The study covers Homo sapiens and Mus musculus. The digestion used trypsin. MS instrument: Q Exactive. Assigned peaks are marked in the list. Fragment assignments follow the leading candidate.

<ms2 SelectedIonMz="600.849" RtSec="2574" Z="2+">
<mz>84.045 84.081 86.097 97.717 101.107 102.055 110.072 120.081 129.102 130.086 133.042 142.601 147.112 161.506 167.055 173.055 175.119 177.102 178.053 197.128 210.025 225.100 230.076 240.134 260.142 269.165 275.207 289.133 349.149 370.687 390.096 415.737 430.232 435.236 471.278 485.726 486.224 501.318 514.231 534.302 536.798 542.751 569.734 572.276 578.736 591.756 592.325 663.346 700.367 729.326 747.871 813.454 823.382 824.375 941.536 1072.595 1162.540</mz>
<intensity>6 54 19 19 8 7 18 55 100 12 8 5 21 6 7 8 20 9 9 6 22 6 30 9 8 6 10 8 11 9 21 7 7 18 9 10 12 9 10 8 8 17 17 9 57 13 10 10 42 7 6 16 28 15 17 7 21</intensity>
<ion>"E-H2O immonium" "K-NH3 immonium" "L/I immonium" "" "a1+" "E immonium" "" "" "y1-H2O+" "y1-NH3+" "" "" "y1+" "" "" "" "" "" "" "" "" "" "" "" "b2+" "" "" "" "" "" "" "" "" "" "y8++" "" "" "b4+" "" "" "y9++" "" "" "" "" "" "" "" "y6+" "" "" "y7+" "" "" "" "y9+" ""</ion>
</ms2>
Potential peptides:
1) KMKLPGRENK - confident
Modifications: none
Elemental formula: C51H93N17O14S
Calculated monoisotopic mass: 1199.6809 Da
Cleavages seen: 5 of 9
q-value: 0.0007
Observed mass: 1199.683 Da
Order not fixed by the main ion series: P5-N9